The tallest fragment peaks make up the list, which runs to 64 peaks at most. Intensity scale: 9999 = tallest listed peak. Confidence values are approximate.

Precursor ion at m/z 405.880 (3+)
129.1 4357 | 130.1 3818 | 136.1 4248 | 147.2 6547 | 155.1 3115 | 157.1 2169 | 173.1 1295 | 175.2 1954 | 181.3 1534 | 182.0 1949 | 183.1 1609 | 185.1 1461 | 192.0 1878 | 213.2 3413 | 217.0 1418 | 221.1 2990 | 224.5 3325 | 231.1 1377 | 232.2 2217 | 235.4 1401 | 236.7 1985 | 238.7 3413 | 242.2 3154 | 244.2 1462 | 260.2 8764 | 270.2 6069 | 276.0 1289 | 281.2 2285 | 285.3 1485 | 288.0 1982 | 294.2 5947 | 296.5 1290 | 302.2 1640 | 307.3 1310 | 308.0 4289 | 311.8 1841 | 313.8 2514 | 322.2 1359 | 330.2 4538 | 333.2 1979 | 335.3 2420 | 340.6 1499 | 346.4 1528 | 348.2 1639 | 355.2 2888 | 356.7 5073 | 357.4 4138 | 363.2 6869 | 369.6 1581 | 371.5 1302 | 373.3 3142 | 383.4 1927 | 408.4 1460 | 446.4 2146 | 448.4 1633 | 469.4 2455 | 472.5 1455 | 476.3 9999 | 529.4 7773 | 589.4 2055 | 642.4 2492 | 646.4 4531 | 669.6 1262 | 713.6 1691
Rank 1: RHS(+79.97)LIGPDIK - 99%
Formula: C50H87N16O17P
Calculated mass: 1214.6173 Da
Explained intensity: 43%
From protein: Multiple PDZ domain protein (MPDZ, O75970)
Species: Homo sapiens
Measured neutral mass: 1214.618 Da
Ions assigned: {"476.3": "b4-H3PO4", "260.2": "y2", "529.4": "y5", "363.2": "b3-H3PO4", "147.2": "y1", "294.2": "b2", "646.4": "b6-H3PO4", "129.1": "a1 or y1-H2O", "357.4": "b9³⁺", "238.7": "b4-H3PO4²⁺", "242.2": "y2-H2O", "373.3": "parent-H3PO4³⁺", "642.4": "y6", "335.3": "b5-H2O²⁺", "589.4": "b5-H3PO4", "231.1": "b3²⁺", "322.2": "y6²⁺"}

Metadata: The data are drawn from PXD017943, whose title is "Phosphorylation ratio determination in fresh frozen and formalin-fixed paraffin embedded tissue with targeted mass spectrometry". The sample analysed here came from Homo sapiens. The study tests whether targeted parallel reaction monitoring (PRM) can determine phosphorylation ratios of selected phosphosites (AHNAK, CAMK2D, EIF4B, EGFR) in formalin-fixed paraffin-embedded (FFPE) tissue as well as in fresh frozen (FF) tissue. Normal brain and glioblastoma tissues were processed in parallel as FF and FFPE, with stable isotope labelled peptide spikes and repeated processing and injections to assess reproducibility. The sample: material: fresh frozen brain tissue; clinical group: glioblastoma multiforme. For these measurements the instrument was Orbitrap Fusion Lumos. Fragment masses are of low resolution, good to about 0.5 m/z.